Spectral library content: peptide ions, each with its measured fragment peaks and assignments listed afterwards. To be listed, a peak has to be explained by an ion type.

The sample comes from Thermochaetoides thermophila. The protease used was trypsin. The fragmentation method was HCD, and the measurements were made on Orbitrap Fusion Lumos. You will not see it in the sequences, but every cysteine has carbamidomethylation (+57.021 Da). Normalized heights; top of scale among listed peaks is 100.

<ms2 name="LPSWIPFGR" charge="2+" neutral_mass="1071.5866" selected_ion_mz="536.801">
<msms>
  <peak mz="183.1491" intensity="14.6" label="a2"/>
  <peak mz="185.0919" intensity="11.3" label="int. PS"/>
  <peak mz="211.1440" intensity="12.1" label="b2"/>
  <peak mz="232.1402" intensity="2.4" label="y2"/>
  <peak mz="238.6344" intensity="1.8" label="y4(2+)"/>
  <peak mz="245.1287" intensity="1.1" label="int. PF"/>
  <peak mz="246.1237" intensity="2.5" label="int. SW-CO"/>
  <peak mz="256.1079" intensity="1.1" label="int. SW-H2O"/>
  <peak mz="272.1755" intensity="2.6" label="int. WI-CO"/>
  <peak mz="274.1185" intensity="7.7" label="int. SW"/>
  <peak mz="280.1654" intensity="2.1" label="b3-H2O"/>
  <peak mz="298.1761" intensity="5.4" label="b3"/>
  <peak mz="300.1710" intensity="1.5" label="int. WI"/>
  <peak mz="353.1608" intensity="10.2" label="int. PSW-H2O"/>
  <peak mz="369.1920" intensity="1.4" label="int. SWI-H2O"/>
  <peak mz="371.1714" intensity="19.8" label="int. PSW"/>
  <peak mz="379.2090" intensity="2.2" label="y3"/>
  <peak mz="387.2039" intensity="1.4" label="int. SWI"/>
  <peak mz="422.7267" intensity="1.6" label="y7-H2O(2+)"/>
  <peak mz="456.2602" intensity="14.0" label="a4"/>
  <peak mz="458.2508" intensity="1.5" label="y4-H2O"/>
  <peak mz="459.2350" intensity="5.1" label="y4-NH3"/>
  <peak mz="466.2444" intensity="4.9" label="b4-H2O"/>
  <peak mz="471.2534" intensity="2.8" label="y8-H2O(2+)"/>
  <peak mz="476.2613" intensity="100.0" label="y4"/>
  <peak mz="480.2582" intensity="49.1" label="y8(2+)"/>
  <peak mz="484.2551" intensity="16.8" label="b4"/>
  <peak mz="527.7949" intensity="1.1" label="precursor-H2O(2+)"/>
  <peak mz="569.3427" intensity="4.4" label="a5"/>
  <peak mz="579.3288" intensity="1.1" label="b5-H2O"/>
  <peak mz="589.3455" intensity="30.8" label="y5"/>
  <peak mz="597.3386" intensity="3.3" label="b5"/>
  <peak mz="775.4240" intensity="38.4" label="y6"/>
  <peak mz="844.4461" intensity="3.1" label="y7-H2O"/>
  <peak mz="862.4556" intensity="82.3" label="y7"/>
  <peak mz="959.5076" intensity="20.8" label="y8"/>
</msms>
</ms2>
Posterior probability: 99%

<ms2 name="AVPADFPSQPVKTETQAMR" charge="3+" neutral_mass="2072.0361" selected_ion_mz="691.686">
<msms>
  <peak mz="197.1287" intensity="2.9" label="int. VP"/>
  <peak mz="284.1239" intensity="53.6" label="int. PAD"/>
  <peak mz="295.1399" intensity="10.8" label="y5-NH3(2+)"/>
  <peak mz="306.1590" intensity="2.1" label="y2"/>
  <peak mz="313.1506" intensity="11.2" label="int. PSQ"/>
  <peak mz="325.2238" intensity="3.8" label="int. PVK"/>
  <peak mz="334.1393" intensity="2.2" label="int. ADF"/>
  <peak mz="431.1922" intensity="20.1" label="int. PADF"/>
  <peak mz="460.2211" intensity="2.6" label="int. FPSQ"/>
  <peak mz="474.2340" intensity="2.0" label="y8-NH3(2+)"/>
  <peak mz="482.7474" intensity="5.9" label="y8(2+)"/>
  <peak mz="509.2734" intensity="2.4" label="int. PSQPV"/>
  <peak mz="528.2451" intensity="2.4" label="int. PADFP"/>
  <peak mz="580.8086" intensity="16.0" label="y10(2+)"/>
  <peak mz="606.3027" intensity="12.6" label="y5"/>
  <peak mz="634.9838" intensity="84.1" label="y17(3+)"/>
  <peak mz="635.8314" intensity="4.3" label="y11-H2O(2+)"/>
  <peak mz="688.3517" intensity="7.3" label="y12(2+)"/>
  <peak mz="727.8765" intensity="4.0" label="y13-H2O(2+)"/>
  <peak mz="728.3674" intensity="7.6" label="y13-NH3(2+)"/>
  <peak mz="735.3448" intensity="10.5" label="y6"/>
  <peak mz="736.8796" intensity="100.0" label="y13(2+)"/>
  <peak mz="801.9019" intensity="2.3" label="y14-NH3(2+)"/>
  <peak mz="802.4098" intensity="3.5" label="y14-NH3(2+) M+1"/>
  <peak mz="810.4141" intensity="45.9" label="y14(2+)"/>
  <peak mz="836.3920" intensity="38.3" label="y7"/>
  <peak mz="858.9138" intensity="4.2" label="y15-H2O(2+)"/>
  <peak mz="859.4144" intensity="6.0" label="y15-NH3(2+)"/>
  <peak mz="867.9244" intensity="61.1" label="y15(2+)"/>
  <peak mz="894.4402" intensity="3.2" label="y16-H2O(2+)"/>
  <peak mz="903.4451" intensity="45.4" label="y16(2+)"/>
  <peak mz="943.4656" intensity="2.4" label="y17-NH3(2+)"/>
  <peak mz="951.9713" intensity="35.4" label="y17(2+)"/>
  <peak mz="964.4864" intensity="27.1" label="y8"/>
  <peak mz="1063.5564" intensity="5.2" label="y9"/>
  <peak mz="1143.5844" intensity="2.9" label="y10-NH3"/>
  <peak mz="1160.6078" intensity="66.1" label="y10"/>
  <peak mz="1288.6638" intensity="3.9" label="y11"/>
  <peak mz="1375.6934" intensity="7.2" label="y12"/>
  <peak mz="1472.7518" intensity="11.6" label="y13"/>
</msms>
</ms2>
Posterior probability: 99%

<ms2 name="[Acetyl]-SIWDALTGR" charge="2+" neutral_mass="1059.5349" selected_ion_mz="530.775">
<msms>
  <peak mz="215.1391" intensity="2.7" label="a2"/>
  <peak mz="225.1230" intensity="19.3" label="b2-H2O"/>
  <peak mz="232.1402" intensity="10.0" label="y2"/>
  <peak mz="243.1337" intensity="5.8" label="b2"/>
  <peak mz="272.1758" intensity="4.9" label="int. IW-CO"/>
  <peak mz="300.1701" intensity="5.4" label="int. IW"/>
  <peak mz="302.1130" intensity="11.2" label="int. WD"/>
  <peak mz="316.1609" intensity="3.5" label="y3-NH3"/>
  <peak mz="333.1876" intensity="18.2" label="y3"/>
  <peak mz="373.1504" intensity="5.1" label="int. WDA"/>
  <peak mz="401.1981" intensity="16.4" label="y7-NH3(2+)"/>
  <peak mz="409.7114" intensity="3.3" label="y7(2+)"/>
  <peak mz="415.1974" intensity="7.6" label="int. IWD"/>
  <peak mz="429.2124" intensity="3.9" label="b3"/>
  <peak mz="446.2718" intensity="20.7" label="y4"/>
  <peak mz="517.3090" intensity="54.9" label="y5"/>
  <peak mz="544.2405" intensity="4.4" label="b4"/>
  <peak mz="614.3234" intensity="3.5" label="y6-H2O"/>
  <peak mz="615.2764" intensity="3.6" label="b5"/>
  <peak mz="632.3356" intensity="100.0" label="y6"/>
  <peak mz="800.4054" intensity="3.9" label="y7-H2O"/>
  <peak mz="818.4146" intensity="76.7" label="y7"/>
</msms>
</ms2>
Posterior probability: 99%